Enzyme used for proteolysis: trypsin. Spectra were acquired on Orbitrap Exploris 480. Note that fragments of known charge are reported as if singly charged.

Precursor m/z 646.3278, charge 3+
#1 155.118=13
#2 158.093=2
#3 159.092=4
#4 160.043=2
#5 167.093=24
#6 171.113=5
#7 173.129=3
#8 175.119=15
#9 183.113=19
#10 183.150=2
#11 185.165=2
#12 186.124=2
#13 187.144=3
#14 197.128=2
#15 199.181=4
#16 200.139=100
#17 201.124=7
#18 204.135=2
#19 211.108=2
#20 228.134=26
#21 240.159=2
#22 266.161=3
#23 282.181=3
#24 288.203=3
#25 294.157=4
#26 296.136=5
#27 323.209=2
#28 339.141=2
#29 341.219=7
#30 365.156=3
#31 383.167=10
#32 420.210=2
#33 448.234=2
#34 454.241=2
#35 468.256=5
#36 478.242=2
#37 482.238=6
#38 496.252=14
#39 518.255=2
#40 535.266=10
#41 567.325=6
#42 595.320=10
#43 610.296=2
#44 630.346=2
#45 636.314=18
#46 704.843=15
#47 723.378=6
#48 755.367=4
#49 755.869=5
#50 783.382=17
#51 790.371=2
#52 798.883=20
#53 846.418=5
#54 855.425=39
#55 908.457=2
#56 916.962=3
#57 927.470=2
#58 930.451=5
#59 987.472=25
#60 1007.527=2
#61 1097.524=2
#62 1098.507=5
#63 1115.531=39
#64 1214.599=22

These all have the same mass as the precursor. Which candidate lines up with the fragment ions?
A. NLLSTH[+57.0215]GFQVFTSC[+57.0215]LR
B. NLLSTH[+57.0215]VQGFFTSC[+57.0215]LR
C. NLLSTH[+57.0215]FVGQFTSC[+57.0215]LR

It is B, NLLSTH[+57.0215]VQGFFTSC[+57.0215]LR. The number of matched b and y ions is 15 for A, 18 for B and 14 for C.

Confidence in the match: 0.90
Labelled peaks: 158.09 (y1-NH3), 173.13 (internal LS-CO), 175.12 (y1), 183.11 (internal LS-H2O), 200.14 (a2), 201.12 (internal LS), 211.11 (b2-NH3), 228.13 (b2), 266.16 (internal H[+57.0215]V-CO), 288.20 (y2), 294.16 (internal H[+57.0215]V), 296.14 (internal TH[+57.0215]), 323.21 (b3-H2O), 341.22 (b3), 365.16 (internal STH[+57.0215]-H2O), 383.17 (internal STH[+57.0215]), 448.23 (y3), 482.24 (internal STH[+57.0215]V), 496.25 (internal LSTH[+57.0215]), 535.27 (y4), 636.31 (y5), 704.84 (y11 2+), 723.38 (b6), 755.37 (y12 2+), 755.87 (y12 2+ isotope), 783.38 (y6), 790.37 (y13-NH3 2+), 798.88 (y13 2+), 846.42 (y14-H2O 2+), 855.43 (y14 2+), 930.45 (y7), 987.47 (y8), 1007.53 (b9), 1097.52 (y9-H2O), 1098.51 (y9-NH3), 1115.53 (y9), 1214.60 (y10)